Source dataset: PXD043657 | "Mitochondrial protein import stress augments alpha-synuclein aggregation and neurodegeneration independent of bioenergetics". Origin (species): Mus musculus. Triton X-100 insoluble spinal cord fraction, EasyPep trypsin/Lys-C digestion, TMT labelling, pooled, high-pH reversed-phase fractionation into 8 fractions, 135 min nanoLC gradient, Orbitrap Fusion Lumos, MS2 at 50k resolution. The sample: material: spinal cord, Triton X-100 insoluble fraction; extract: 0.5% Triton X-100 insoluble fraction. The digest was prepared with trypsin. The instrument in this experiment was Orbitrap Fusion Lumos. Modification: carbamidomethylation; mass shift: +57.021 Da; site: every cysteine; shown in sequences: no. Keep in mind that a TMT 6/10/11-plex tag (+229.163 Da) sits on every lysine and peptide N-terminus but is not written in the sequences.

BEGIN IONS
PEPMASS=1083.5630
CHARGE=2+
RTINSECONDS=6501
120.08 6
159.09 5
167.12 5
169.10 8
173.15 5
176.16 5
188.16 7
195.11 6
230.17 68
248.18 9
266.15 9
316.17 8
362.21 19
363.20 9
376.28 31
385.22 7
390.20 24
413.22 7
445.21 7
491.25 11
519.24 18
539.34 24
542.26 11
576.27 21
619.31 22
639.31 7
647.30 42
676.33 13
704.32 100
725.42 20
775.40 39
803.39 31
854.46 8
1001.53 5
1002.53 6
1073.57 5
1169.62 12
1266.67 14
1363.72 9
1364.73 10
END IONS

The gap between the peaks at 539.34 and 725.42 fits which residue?
Here the gap is 186.08, a match for tryptophan (W) with its residue mass of 186.08.

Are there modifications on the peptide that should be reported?
No, none.

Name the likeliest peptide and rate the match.
CEGAGVPPPAFEWYK (confident)

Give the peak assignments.
120.08 F immonium
159.09 W immonium
167.12 PP-CO internal
169.10 PA internal
195.11 PP internal
230.17 whole tag
266.15 PPA internal
316.17 PAF internal
362.21 a1+
363.20 PPPA internal
376.28 y1+
390.20 b1+
413.22 PPAF internal
445.21 PAFE internal
491.25 a2+
519.24 b2+
539.34 y2+
542.26 PPAFE internal
576.27 b3+
619.31 a4+
639.31 PPPAFE internal
647.30 b4+
676.33 a5+
704.32 b5+
725.42 y3+
775.40 a6+
803.39 b6+
854.46 y4+
1001.53 y5+
1002.53 y5+ isotope
1169.62 y7+
1266.67 y8+
1363.72 y9+
1364.73 y9+ isotope